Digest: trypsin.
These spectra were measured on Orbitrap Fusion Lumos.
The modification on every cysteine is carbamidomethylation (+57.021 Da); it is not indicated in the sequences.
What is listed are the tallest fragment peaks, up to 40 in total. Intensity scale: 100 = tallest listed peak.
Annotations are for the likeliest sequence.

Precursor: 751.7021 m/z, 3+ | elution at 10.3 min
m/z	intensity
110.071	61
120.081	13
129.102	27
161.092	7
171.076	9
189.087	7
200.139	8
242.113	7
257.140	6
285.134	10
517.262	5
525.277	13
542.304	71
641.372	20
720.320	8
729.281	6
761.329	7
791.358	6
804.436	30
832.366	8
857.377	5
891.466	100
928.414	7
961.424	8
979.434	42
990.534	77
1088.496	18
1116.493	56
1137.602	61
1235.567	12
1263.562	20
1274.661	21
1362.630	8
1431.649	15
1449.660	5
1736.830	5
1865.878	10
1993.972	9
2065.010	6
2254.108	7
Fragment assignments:
  110.07 Imm-H
  120.08 Imm-F
  161.09 a2
  171.08 b2-H2O
  189.09 b2
  200.14 int(AK)
  242.11 b3-H2O
  257.14 int(FH-CO)
  285.13 int(FH)
  517.26 b5
  525.28 y5-NH3
  542.30 y5
  641.37 y6
  761.33 b7
  804.44 y7
  832.37 b8
  891.47 y8
  961.42 b9-H2O
  979.43 b9
  990.53 y9
  1088.50 a10
  1116.49 b10
  1137.60 y10
  1235.57 a11
  1263.56 b11
  1274.66 y11
  1362.63 b12
  1431.65 b13-H2O
  1449.66 b13
  1736.83 y15
  1865.88 y16
  1993.97 y17
  2065.01 y18
Proposed peptide: TSAKEEDAFHFVSYVPVNGR
ID confidence: 99%
Mods: none
Formula: C101H149N27O32
Monoisotopic mass: 2252.0862 Da
Error: -0.8 ppm
Explained intensity: 92%
Bonds covered: 13 of 19
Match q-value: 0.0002